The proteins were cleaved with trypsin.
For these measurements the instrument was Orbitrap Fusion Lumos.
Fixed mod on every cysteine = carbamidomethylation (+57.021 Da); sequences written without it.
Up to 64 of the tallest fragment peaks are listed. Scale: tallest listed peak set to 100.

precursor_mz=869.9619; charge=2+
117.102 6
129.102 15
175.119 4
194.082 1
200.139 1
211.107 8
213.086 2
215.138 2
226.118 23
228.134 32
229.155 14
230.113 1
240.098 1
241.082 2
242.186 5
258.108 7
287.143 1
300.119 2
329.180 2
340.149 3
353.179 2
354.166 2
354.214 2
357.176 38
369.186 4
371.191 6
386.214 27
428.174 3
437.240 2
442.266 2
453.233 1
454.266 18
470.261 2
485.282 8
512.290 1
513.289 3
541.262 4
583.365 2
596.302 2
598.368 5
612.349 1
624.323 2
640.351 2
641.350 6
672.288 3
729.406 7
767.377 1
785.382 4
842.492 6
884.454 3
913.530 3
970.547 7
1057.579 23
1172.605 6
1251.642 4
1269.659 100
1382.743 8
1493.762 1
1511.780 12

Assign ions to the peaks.
y_1 (175.119), a_2 (200.139), b_2-NH3 (211.107), PD internal (213.086), b_2 (228.134), QE-CO internal (230.113), QE-H2O internal (240.098), QE internal (258.108), PDS internal (300.119), a_3 (329.180), b_3-NH3 (340.149), QEL-H2O internal (353.179), b_3 (357.176), y_3-NH3 (369.186), QEL internal (371.191), y_3 (386.214), PDSGA internal (428.174), a_4 (442.266), b_4-NH3 (453.233), b_4 (470.261), y_4 (485.282), PDSGAL internal (541.262), y_5 (598.368), y_6 (729.406), y_7 (842.492), y_8 (913.530), y_9 (970.547), y_10 (1057.579), y_11 (1172.605), y_12-H2O (1251.642), y_12 (1269.659), y_13 (1382.743), y_14-H2O (1493.762), y_14 (1511.780)

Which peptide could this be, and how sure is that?
1) VQELPDSGALMLVPNR, 0.99